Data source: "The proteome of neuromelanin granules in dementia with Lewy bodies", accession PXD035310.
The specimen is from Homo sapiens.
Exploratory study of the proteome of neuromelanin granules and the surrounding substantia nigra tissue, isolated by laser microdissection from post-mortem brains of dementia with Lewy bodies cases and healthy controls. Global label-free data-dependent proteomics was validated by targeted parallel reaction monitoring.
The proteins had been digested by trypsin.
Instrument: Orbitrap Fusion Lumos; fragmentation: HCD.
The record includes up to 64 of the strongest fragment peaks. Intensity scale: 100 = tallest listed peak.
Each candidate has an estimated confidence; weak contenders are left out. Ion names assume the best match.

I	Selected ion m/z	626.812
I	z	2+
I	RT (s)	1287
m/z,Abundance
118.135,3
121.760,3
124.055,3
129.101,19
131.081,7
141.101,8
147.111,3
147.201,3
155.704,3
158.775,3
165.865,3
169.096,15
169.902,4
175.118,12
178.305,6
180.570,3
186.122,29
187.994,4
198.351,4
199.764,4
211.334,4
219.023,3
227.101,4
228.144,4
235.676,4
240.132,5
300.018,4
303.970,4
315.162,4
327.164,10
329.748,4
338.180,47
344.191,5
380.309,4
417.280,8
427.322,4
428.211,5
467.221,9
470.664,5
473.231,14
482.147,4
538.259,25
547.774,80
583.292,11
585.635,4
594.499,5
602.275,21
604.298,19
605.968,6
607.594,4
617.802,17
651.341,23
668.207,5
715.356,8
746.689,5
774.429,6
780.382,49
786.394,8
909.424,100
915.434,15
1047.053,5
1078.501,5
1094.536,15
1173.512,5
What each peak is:
mz,ion
131.081,a2
175.118,y1
315.162,int. K(+57.02)E
327.164,b3-NH3
338.180,y2
344.191,b3
467.221,y3
473.231,b4
538.259,y4
547.774,y8++
583.292,y9++
602.275,b5
617.802,parent-H2O++
651.341,y5
715.356,b6
780.382,y6
786.394,b7
909.424,y7
915.434,b8
1078.501,b9
1094.536,y8
Top hit: SAK(+57.02)EEIAEYR, strong
Modified residues: carbamidomethylation on K3
Elemental formula: C53H85N15O20
Monoisotopic mass: 1251.6095 Da
Observed mass: 1251.609 Da
Order not fixed by the main ion series: none